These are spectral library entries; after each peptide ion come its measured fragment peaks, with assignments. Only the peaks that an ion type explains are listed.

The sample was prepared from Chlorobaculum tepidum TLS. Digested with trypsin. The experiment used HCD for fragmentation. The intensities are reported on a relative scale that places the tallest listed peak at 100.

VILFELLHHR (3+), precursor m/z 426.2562
[185.1646,100] "a(2)"
[804.4472,68] "y(6)"
[449.2367,63] "y(3)"
[675.4037,60] "y(5)"
[562.3210,51] "y(4)"
[233.1647,49] "internal LF-28"
[312.1778,47] "y(2)"
[951.5157,43] "y(7)"
[277.1180,38] "internal FE"
[261.1595,32] "internal LF"
[390.2027,28] "internal LFE"
[213.1595,21] "b(2)"
[249.1231,18] "internal FE-28"
[476.2618,14] "y(7)^2"
[227.1755,13] "internal IL"
[199.1806,12] "internal IL-28"
[532.8052,10] "y(8)^2"
[225.1224,10] "y(3)^2"
[295.1514,9] "y(2)-17"
[338.2066,8] "y(5)^2"
[402.7271,7] "y(6)^2"
[545.2931,7] "y(4)-17"
[275.1241,6] "internal HH"
[243.1338,6] "internal EL"
Estimated probability: 0.99

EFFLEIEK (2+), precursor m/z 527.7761
[631.3663,100] "y(5)"
[778.4343,90] "y(6)"
[249.1230,77] "a(2)"
[518.2819,76] "y(4)"
[276.1552,47] "y(2)"
[389.2397,44] "y(3)"
[258.1447,35] "y(2)-18"
[500.2715,32] "y(4)-18"
[390.2021,31] "internal FLE"
[406.1762,27] "b(3)-18"
[233.1645,26] "internal FL-28"
[261.1598,20] "internal FL"
[277.1185,18] "b(2)"
[259.1074,17] "b(2)-18"
[356.2199,8] "internal LEI"
[925.5018,6] "y(7)"
[485.2597,6] "internal LEIE"
[389.7216,5] "y(6)^2"
[372.1770,5] "internal EIE"
Estimated probability: 0.99

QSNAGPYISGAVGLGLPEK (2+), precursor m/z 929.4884
[373.2084,100] "y(3)"
[1027.5762,41] "y(11)"
[313.1139,39] "b(3)-17"
[233.1284,29] "internal PY-28"
[713.4191,25] "y(7)"
[216.0976,21] "b(2)"
[227.1024,21] "internal PE"
[384.1502,20] "b(4)-17"
[1140.6641,19] "y(12)"
[1457.7909,19] "y(15)"
[261.1234,17] "internal PY"
[441.1735,17] "b(5)-17"
[330.1411,16] "b(3)"
[940.5463,15] "y(10)"
[1401.7887,15] "y(14)+i"
[543.3136,14] "y(5)"
[318.1454,13] "internal GPY"
[440.1867,11] "b(5)-18"
[199.1081,11] "internal PE-28"
[812.4866,11] "y(8)"
[1400.7773,10] "y(14)"
[199.0709,9] "b(2)-17"
[198.0870,8] "b(2)-18"
[1303.7186,8] "y(13)"
[315.1664,6] "internal SGAV"
Estimated probability: 0.99